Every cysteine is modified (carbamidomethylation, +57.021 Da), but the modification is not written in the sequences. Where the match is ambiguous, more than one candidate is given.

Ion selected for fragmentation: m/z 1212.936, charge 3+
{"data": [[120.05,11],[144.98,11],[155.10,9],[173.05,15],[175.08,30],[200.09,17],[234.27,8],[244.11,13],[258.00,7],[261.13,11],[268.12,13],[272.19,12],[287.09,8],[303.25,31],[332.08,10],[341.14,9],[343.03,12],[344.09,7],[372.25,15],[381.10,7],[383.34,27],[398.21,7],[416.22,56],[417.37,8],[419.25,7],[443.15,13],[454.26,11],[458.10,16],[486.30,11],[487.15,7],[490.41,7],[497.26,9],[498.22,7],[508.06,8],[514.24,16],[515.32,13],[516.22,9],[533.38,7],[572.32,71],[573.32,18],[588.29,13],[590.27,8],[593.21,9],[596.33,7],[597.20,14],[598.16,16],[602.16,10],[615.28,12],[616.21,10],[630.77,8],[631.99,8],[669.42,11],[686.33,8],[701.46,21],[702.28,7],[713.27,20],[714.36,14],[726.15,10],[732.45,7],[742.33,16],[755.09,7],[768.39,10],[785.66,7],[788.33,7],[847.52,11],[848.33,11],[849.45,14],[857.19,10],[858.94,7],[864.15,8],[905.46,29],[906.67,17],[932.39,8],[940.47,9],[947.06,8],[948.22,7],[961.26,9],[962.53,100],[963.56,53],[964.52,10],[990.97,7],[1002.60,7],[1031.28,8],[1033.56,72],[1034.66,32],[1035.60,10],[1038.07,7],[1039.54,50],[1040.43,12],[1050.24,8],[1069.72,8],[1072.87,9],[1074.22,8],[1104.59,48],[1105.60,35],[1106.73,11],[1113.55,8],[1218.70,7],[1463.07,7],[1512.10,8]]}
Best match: TAAQNEVAAYRQEQPGLDMAQFIAAGGFEGVLQR
Probability: 0.99
Runners-up: n/a
PTMs: none | Molecular formula: C158H246N46O51S | Intensity explained: 52% | Protein: Parvulin-like PPIase (N4G62_06035, A0ABU5LPC1) | Neutral mass: 3635.786 Da | Order not fixed by the main ion series: T1-A2, V7-R11, Q12-P15, G16-A20, Q21-I23, G27-F28
Fragment matches: 120.05: imm. F | 155.10: b2-H2O | 173.05: b2 | 175.08: y1 | 244.11: b3 | 303.25: y2 | 372.25: b4 | 398.21: y3-H2O | 416.22: y3 | 417.37: y3 M+1 | 486.30: b5 | 515.32: y4 | 572.32: y5 | 573.32: y5 M+1 | 588.29: b11++ | 597.20: b6-H2O | 615.28: b6 | 686.33: a7 | 701.46: y6 | 702.28: y6 M+1 | 768.39: b8-NH3 | 905.46: y8 | 962.53: y9 | 963.56: y9 M+1 | 990.97: y19++ | 1033.56: y10 | 1034.66: y10 M+1 | 1072.87: b20++ | 1104.59: y11 | 1105.60: y11 M+1 | 1512.10: y28++

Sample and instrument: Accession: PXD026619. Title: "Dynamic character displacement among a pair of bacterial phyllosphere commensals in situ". Organisms in this study: Rhizobium sp. Leaf68 and Sphingomonas sp. Leaf257. Cleaved with trypsin. Recorded with HCD fragmentation (instrument: Orbitrap Fusion). Fragments were measured at unit resolution, so match them within 0.5 m/z.